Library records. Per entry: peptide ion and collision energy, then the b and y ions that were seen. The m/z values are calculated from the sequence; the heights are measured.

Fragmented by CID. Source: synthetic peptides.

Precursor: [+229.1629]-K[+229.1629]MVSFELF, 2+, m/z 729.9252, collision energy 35
452.788(4) "b(4)(2+)",
526.322(8) "b(5)(2+)",
587.428(2) "b(1)",
590.844(100) "b(6)(2+)",
647.386(73) "b(7)(2+)",
718.469(1) "b(2)",
817.537(3) "b(3)",
904.569(2) "b(4)",
1051.637(2) "b(5)",
1180.680(4) "b(6)"

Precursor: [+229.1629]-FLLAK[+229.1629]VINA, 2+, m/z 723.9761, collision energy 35
377.239(15) "b(1)",
490.323(17) "b(2)",
516.354(45) "b(5)(2+)",
565.889(91) "b(6)(2+)",
603.407(17) "b(3)",
622.431(100) "b(7)(2+)",
674.444(10) "b(4)",
679.452(85) "b(8)(2+)",
773.508(11) "y(5)",
844.545(20) "y(6)",
957.629(17) "y(7)",
1031.702(3) "b(5)",
1070.714(15) "y(8)",
1130.770(2) "b(6)",
1243.854(1) "b(7)"

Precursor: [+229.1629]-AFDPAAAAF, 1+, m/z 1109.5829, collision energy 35
448.276(6) "b(2)",
547.287(3) "y(6)",
563.303(100) "b(3)",
660.355(1) "b(4)",
731.393(11) "b(5)",
802.430(27) "b(6)",
873.467(41) "b(7)",
944.504(39) "b(8)"

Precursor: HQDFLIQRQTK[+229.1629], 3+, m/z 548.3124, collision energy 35
266.125(5) "b(2)",
376.276(5) "y(1)",
377.698(1) "b(6)(2+)",
381.152(5) "b(3)",
445.274(6) "y(5)(2+)",
477.323(3) "y(2)",
501.816(8) "y(6)(2+)",
519.778(6) "b(8)(2+)",
528.220(5) "b(4)",
558.359(6) "y(7)(2+)",
583.807(3) "b(9)(2+)",
605.382(4) "y(3)",
631.893(35) "y(8)(2+)",
634.331(2) "b(10)(2+)",
641.304(3) "b(5)",
689.406(100) "y(9)(2+)",
753.435(88) "y(10)(2+)",
754.388(15) "b(6)"

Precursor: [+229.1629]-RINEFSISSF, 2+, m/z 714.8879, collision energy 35
253.118(8) "y(2)",
340.150(4) "y(3)",
386.271(6) "b(1)",
445.258(12) "b(5)(2+)",
453.234(2) "y(4)",
488.774(63) "b(6)(2+)",
499.355(3) "b(2)",
540.266(2) "y(5)",
545.316(57) "b(7)(2+)",
588.832(100) "b(8)(2+)",
613.398(9) "b(3)",
632.348(58) "b(9)(2+)",
687.335(6) "y(6)",
742.441(18) "b(4)",
889.509(16) "b(5)",
976.541(28) "b(6)",
1043.504(1) "y(9)",
1089.625(35) "b(7)",
1176.657(15) "b(8)",
1263.689(4) "b(9)"

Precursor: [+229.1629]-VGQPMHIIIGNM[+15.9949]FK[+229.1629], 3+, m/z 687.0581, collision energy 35
329.239(3) "b(1)",
376.276(16) "y(1)",
392.715(2) "y(4)(2+)",
440.239(79) "b(6)(2+)",
477.768(6) "y(6)(2+)",
496.781(60) "b(7)(2+)",
514.319(7) "b(3)",
523.344(17) "y(2)",
534.310(3) "y(7)(2+)",
553.323(100) "b(8)(2+)",
590.852(2) "y(8)(2+)",
609.865(33) "b(9)(2+)",
638.376(19) "b(10)(2+)",
659.381(8) "y(9)(2+)",
670.380(10) "y(3)",
695.397(7) "b(11)(2+)",
742.412(20) "b(5)",
768.915(22) "b(12)(2+)",
773.428(2) "y(11)(2+)",
784.422(15) "y(4)",
841.444(52) "y(5)",
842.449(36) "b(13)(2+)",
865.968(1) "y(13)(2+)",
879.471(7) "b(6)",
954.528(32) "y(6)",
992.555(4) "b(7)",
1067.612(15) "y(7)",
1105.639(4) "b(8)",
1180.696(2) "y(8)",
1218.723(4) "b(9)"

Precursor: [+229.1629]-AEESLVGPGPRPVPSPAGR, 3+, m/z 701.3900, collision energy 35
301.207(11) "b(1)",
400.230(11) "y(4)",
430.250(21) "b(2)",
468.772(4) "y(9)(2+)",
487.262(4) "y(5)",
517.299(9) "y(10)(2+)",
545.809(4) "y(11)(2+)",
559.292(27) "b(3)",
584.315(32) "y(6)",
594.336(16) "y(12)(2+)",
622.847(16) "y(13)(2+)",
646.325(29) "b(4)",
661.867(34) "b(11)(2+)",
672.381(25) "y(14)(2+)",
683.383(21) "y(7)",
710.393(4) "b(12)(2+)",
728.923(7) "y(15)(2+)",
759.409(68) "b(5)",
772.439(68) "y(16)(2+)",
780.436(71) "y(8)",
808.454(5) "b(14)(2+)",
836.960(64) "y(17)(2+)",
851.970(50) "b(15)(2+)",
858.477(54) "b(6)",
900.496(2) "b(16)(2+)",
901.481(54) "y(18)(2+)",
915.498(41) "b(7)",
936.015(43) "b(17)(2+)",
936.537(27) "y(9)",
964.526(100) "b(18)(2+)",
1069.573(9) "b(9)",
1244.686(2) "y(13)"

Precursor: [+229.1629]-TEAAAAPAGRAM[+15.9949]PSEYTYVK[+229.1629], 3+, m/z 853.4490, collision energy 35
376.276(33) "y(1)",
460.260(67) "b(2)",
531.298(33) "b(3)",
602.335(33) "b(4)",
673.372(67) "b(5)",
744.409(100) "b(6)",
902.518(67) "y(5)",
907.969(33) "y(14)(2+)",
979.006(33) "y(16)(2+)",
1014.525(33) "y(17)(2+)",
1050.043(33) "y(18)(2+)",
1092.036(33) "b(19)(2+)",
1114.565(33) "y(19)(2+)",
1215.646(33) "y(8)"

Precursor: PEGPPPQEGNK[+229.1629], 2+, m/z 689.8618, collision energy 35
284.124(2) "b(3)",
376.276(6) "y(1)",
381.177(3) "b(4)",
402.724(1) "y(5)(2+)",
451.251(8) "y(6)(2+)",
478.230(3) "b(5)",
490.319(8) "y(2)",
499.777(29) "y(7)(2+)",
547.340(26) "y(3)",
548.303(100) "y(8)(2+)",
575.282(2) "b(6)",
576.814(72) "y(9)(2+)",
641.335(22) "y(10)(2+)",
703.341(5) "b(7)",
804.441(1) "y(5)",
832.384(9) "b(8)",
889.405(2) "b(9)",
901.494(17) "y(6)",
998.547(26) "y(7)",
1003.448(2) "b(10)",
1095.600(1) "y(8)",
1152.621(3) "y(9)"

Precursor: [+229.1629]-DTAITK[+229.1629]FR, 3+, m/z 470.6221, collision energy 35
175.119(12) "y(1)",
322.187(4) "y(2)",
340.226(2) "y(3)(2+)",
345.197(25) "b(1)",
390.750(6) "y(4)(2+)",
446.245(6) "b(2)",
447.292(6) "y(5)(2+)",
482.811(7) "y(6)(2+)",
517.282(36) "b(3)",
533.335(96) "y(7)(2+)",
544.839(80) "b(6)(2+)",
618.374(100) "b(7)(2+)",
630.366(12) "b(4)",
679.445(1) "y(3)",
731.414(2) "b(5)",
780.493(3) "y(4)"

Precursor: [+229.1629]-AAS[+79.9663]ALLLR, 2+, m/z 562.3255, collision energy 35
175.119(20) "y(1)",
288.203(21) "y(2)",
301.207(9) "b(1)",
372.244(11) "b(2)",
376.707(7) "y(6)(2+)",
412.225(1) "y(7)(2+)",
539.243(4) "b(3)",
585.408(100) "y(5)",
610.280(3) "b(4)",
723.364(48) "b(5)",
752.407(6) "y(6)",
823.444(5) "y(7)",
836.448(36) "b(6)",
949.532(27) "b(7)"

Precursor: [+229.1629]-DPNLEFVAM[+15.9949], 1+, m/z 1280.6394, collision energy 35
556.293(3) "b(3)",
669.377(13) "b(4)",
798.419(43) "b(5)",
936.450(22) "y(8)",
945.488(58) "b(6)",
1044.556(100) "b(7)",
1115.593(88) "b(8)"

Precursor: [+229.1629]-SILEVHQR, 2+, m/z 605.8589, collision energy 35
175.119(6) "y(1)",
303.178(6) "y(2)",
317.202(21) "b(1)",
430.286(22) "b(2)",
440.236(14) "y(3)",
447.761(2) "y(7)(2+)",
454.774(17) "b(6)(2+)",
518.803(35) "b(7)(2+)",
539.305(82) "y(4)",
543.370(24) "b(3)",
668.347(19) "y(5)",
672.413(100) "b(4)",
771.481(56) "b(5)",
781.432(32) "y(6)",
894.516(20) "y(7)",
908.540(25) "b(6)",
1036.599(20) "b(7)"

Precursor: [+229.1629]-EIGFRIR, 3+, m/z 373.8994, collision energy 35
175.119(21) "y(1)",
222.656(7) "y(3)(2+)",
288.203(19) "y(2)",
296.190(9) "y(4)(2+)",
324.701(6) "y(5)(2+)",
359.213(97) "b(1)",
381.243(100) "y(6)(2+)",
416.748(59) "b(5)(2+)",
444.304(4) "y(3)",
472.297(17) "b(2)",
473.290(18) "b(6)(2+)",
529.318(29) "b(3)",
591.373(1) "y(4)",
648.394(4) "y(5)",
676.387(4) "b(4)"